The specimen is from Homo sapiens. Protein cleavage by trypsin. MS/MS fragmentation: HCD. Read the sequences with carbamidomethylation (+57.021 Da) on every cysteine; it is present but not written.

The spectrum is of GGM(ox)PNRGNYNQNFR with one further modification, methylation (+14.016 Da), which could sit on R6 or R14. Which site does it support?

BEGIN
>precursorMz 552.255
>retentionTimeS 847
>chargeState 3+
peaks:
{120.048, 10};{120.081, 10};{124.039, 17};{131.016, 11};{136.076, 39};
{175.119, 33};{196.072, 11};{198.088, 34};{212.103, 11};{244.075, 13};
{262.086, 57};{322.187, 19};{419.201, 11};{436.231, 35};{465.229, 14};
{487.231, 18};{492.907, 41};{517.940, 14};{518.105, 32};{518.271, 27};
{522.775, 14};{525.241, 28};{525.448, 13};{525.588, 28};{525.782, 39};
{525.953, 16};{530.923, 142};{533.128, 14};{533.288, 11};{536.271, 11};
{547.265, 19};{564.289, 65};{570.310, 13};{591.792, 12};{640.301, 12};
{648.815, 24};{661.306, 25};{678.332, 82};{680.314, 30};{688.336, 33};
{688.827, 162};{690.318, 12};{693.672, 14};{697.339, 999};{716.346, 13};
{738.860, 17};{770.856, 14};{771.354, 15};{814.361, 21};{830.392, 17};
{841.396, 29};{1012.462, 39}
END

The answer is R6, corresponding to GGM(ox)PNR(me)GNYNQNFR. The site that agrees with y4 at 564.289, y5 at 678.332 and y8 at 1012.462 is R6 and not R14.

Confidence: very strong, 99%
Peak annotations: 697.34 y11++, 688.83 y11-NH3++, 530.92 p-CH4SO+++, 678.33 y5, 564.29 y4, 262.09 b3, 136.08 Y immonium, 1012.46 y8, 436.23 y3, 198.09 b3-CH4SO, 175.12 y1, 841.40 y6, 661.31 y5-NH3, 648.82 y10++, 814.36 b8, 322.19 y2, 547.27 y4-NH3, 738.86 y12-CH4SO++, 771.35 y12++ isotope, 770.86 y12++, 465.23 y11+++, 716.35 int(PNR(me)GNY), 244.08 b3-H2O, 591.79 y9++, 640.30 y10-NH3++, 419.20 y3-NH3, 212.10 int(PN), 120.08 F immonium